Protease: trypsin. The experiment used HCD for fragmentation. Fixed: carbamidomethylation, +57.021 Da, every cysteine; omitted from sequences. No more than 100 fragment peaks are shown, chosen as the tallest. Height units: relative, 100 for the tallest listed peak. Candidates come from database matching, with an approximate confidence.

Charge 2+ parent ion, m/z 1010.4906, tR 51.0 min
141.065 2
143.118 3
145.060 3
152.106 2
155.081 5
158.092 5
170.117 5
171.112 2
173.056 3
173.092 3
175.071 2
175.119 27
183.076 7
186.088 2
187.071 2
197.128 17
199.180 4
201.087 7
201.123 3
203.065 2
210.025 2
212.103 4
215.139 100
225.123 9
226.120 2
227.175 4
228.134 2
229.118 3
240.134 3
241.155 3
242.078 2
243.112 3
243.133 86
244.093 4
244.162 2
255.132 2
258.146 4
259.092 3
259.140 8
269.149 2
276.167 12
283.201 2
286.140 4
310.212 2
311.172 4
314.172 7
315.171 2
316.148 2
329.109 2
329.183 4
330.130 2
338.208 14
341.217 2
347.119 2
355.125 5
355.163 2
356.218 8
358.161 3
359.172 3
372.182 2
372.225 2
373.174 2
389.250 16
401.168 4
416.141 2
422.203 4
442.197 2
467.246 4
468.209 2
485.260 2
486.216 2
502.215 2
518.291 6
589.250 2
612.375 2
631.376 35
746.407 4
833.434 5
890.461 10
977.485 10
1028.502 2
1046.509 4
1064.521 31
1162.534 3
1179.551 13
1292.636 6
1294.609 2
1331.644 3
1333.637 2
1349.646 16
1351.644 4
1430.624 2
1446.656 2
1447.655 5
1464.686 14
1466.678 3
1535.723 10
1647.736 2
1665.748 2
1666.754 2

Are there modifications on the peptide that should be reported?
Yes, it bears deamidation on N6.

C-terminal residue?
It is arginine (R).

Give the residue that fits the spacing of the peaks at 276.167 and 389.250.
Peak-to-peak difference 113.083; matches leucine or isoleucine (L/I), residue mass 113.084.

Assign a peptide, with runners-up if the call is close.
{"EILEAN[+0.9840]GLDSSGSDLEITR": 0.99}

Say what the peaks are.
143.118: internal-GL-CO
145.060: internal-SG
158.092: y1-NH3
171.112: internal-GL
173.056: internal-N[+0.9840]G
173.092: internal-EA-CO
175.071: internal-SS
175.119: y1
183.076: internal-EA-H2O
187.071: internal-AN[+0.9840]
199.180: internal-IL-CO
201.087: internal-EA
201.123: internal-LD-CO
203.065: internal-DS
215.139: a2
225.123: b2-H2O
227.175: internal-IL
229.118: internal-LD
243.133: b2
244.093: internal-AN[+0.9840]G
259.140: y2-NH3
276.167: y2
286.140: internal-N[+0.9840]GL
314.172: internal-LEA
316.148: internal-LDS
338.208: b3-H2O
347.119: internal-DSSG
356.218: b3
358.161: internal-DLE
372.225: y3-NH3
373.174: internal-GLDS
389.250: y3
401.168: internal-N[+0.9840]GLD
467.246: b4-H2O
485.260: b4
518.291: y4
631.376: y5
746.407: y6
833.434: y7
890.461: y8
977.485: y9
1046.509: y10-H2O
1064.521: y10
1162.534: y11-NH3
1179.551: y11
1292.636: y12
1331.644: y13-H2O
1349.646: y13
1446.656: y14-H2O
1447.655: y14-NH3
1464.686: y14
1535.723: y15
1647.736: y16-NH3